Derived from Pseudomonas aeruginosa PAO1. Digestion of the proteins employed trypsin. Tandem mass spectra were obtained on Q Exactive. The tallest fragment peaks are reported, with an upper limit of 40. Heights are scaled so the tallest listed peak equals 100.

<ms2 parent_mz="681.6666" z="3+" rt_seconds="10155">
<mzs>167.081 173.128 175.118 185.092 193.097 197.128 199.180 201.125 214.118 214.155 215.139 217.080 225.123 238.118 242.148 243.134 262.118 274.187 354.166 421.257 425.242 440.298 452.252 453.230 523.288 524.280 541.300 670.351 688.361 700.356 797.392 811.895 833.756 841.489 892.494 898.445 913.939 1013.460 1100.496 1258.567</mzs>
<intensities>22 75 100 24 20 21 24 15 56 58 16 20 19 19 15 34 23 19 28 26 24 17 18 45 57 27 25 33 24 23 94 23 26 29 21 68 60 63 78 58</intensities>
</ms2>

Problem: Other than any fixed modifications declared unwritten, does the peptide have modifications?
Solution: No modifications to list.

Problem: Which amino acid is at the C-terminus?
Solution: R (arginine).

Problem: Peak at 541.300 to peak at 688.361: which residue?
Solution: They sit 147.061 apart, and that matches phenylalanine (F) (residue mass 147.068).

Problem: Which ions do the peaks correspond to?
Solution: 175.118 = y1+; 274.187 = y2+; 421.257 = y3+; 797.392 = y6+; 898.445 = y7+; 1013.460 = y8+; 1100.496 = y9+; 1258.567 = y11+; 242.148 = b2+; 541.300 = b5+; 688.361 = b6+; 225.123 = b2-NH3+; 354.166 = b3-NH3+; 452.252 = b4-H2O+; 453.230 = b4-NH3+; 523.288 = b5-H2O+; 524.280 = b5-NH3+; 670.351 = b6-H2O+; 214.155 = a2+; 167.081 = PS-H2O internal; 185.092 = PS internal; 215.139 = IE-CO internal; 217.080 = DT internal; 243.134 = IE internal; 262.118 = FN internal

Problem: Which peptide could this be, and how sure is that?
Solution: QIEVAFPSASDTDFNFVR
Assignment confidence: firm
Next best: nothing close

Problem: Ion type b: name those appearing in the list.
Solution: b2, b5 and b6.